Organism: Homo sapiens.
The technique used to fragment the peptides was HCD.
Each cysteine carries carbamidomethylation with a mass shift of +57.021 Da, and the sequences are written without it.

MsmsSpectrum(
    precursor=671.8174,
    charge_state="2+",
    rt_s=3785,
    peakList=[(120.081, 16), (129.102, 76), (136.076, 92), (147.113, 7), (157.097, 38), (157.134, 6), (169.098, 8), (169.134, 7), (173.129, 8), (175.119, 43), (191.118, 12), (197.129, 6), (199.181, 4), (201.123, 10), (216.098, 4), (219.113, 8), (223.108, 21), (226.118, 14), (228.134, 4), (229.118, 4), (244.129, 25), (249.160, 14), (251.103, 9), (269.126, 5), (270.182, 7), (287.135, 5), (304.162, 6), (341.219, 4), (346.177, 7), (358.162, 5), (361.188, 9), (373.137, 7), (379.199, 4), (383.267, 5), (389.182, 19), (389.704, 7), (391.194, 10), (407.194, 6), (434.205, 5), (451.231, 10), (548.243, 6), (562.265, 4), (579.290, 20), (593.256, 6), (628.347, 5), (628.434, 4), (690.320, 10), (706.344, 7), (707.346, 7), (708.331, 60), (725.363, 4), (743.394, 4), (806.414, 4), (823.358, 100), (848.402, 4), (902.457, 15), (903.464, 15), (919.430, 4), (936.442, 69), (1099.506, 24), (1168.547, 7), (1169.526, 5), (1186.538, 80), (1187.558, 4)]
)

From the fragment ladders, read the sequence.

Precursor m/z = 671.8174, charge = 2+, neutral mass = 1341.620 Da.

y fragments, read from the C-terminus, starting with one water and one proton (19.018):
y1 175.119: +156.101 = R
y2 304.162: +129.043 = E
y3 451.231: +147.069 = F
y4 579.290: +128.059 = Q
y5 708.331: +129.041 = E
y6 823.358: +115.027 = D
y7 936.442: +113.084 = L/I
y8 1099.506: +163.064 = Y
y9 1186.538: +87.032 = S
From: last y ion; to: whole peptide (MH+); difference: 156.09 = possibly R, or G + V (order not shown)

The b-ion series, read from the N-terminus, with a start of 1.007 (one proton):
b ion 157.097: +156.090 = possibly R, or G + V (order not shown)
b ion 244.129: +87.032 = S
b ion 407.194: +163.065 = Y

Partial sequence: [gap 156.090]SYLDEQFER. I and L are not distinguished.

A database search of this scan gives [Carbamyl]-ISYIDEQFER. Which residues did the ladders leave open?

[Carbamyl]-I accounts for the 156.090 gap (calc. 156.090).
Peptide mass: 1341.620 Da (calculated).

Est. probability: 99%
Peak annotations: F immonium at 120.081, a1 at 129.102, Y immonium at 136.076, b1 at 157.097, y1 at 175.119, internal-ID-28 at 201.123, internal-SY-28 at 223.108, b2-18 at 226.118, internal-ID at 229.118, b2 at 244.129, internal-SY at 251.103, y2-17 at 287.135, y2 at 304.162, internal-IDE at 358.162, internal-DEQ at 373.137, a3 at 379.199, b3-18 at 389.182, b3 at 407.194, y3-17 at 434.205, y3 at 451.231, y4-17 at 562.265, y4 at 579.290, y5-18 at 690.320, y5 at 708.331, y6 at 823.358, y7 at 936.442, y8 at 1099.506, y9 at 1186.538